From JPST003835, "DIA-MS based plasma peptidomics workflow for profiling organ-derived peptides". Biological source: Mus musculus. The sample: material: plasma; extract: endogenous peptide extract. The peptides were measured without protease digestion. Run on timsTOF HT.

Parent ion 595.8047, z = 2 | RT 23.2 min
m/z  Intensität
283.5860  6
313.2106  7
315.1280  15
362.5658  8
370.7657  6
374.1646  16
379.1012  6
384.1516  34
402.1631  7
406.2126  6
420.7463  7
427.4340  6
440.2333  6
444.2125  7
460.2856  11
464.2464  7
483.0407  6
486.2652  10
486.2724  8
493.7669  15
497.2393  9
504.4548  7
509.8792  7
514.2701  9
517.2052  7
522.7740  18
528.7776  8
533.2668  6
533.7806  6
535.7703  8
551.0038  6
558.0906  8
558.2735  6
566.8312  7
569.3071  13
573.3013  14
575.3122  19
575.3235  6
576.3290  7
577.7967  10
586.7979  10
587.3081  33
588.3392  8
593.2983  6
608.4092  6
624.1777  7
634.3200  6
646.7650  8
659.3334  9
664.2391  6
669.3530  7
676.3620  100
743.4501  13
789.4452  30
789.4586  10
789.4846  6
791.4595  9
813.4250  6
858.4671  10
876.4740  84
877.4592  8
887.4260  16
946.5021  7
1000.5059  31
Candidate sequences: {"[+42.0106]-SGQSLTDRITA": "99%"}
Modifications: acetylation on the N-terminus | Elemental formula: C48H83N15O20 | Calculated mass: 1189.5939 Da | Error: +0.8 ppm | Bond coverage: 7 of 10 | Source protein: Phosphatidylinositol-binding clathrin assembly protein (Picalm, Q7M6Y3) | Protein positions: 2-12 | Species: Mus musculus | Residues whose order the peaks leave open: S1-Q3, T10-A11
Fragment matches:
315.13	b3
374.16	a4
384.15	b4-H2O
402.16	b4
444.21	b8++
460.29	y4
486.27	int(LTDR)
493.77	y9-H2O++
497.24	b5-H2O
522.77	y10-NH3++
575.31	y5
586.80	p-H2O++
659.33	y6-NH3
676.36	y6
789.45	y7
858.47	y8-H2O
876.47	y8
887.43	b8
1000.51	b9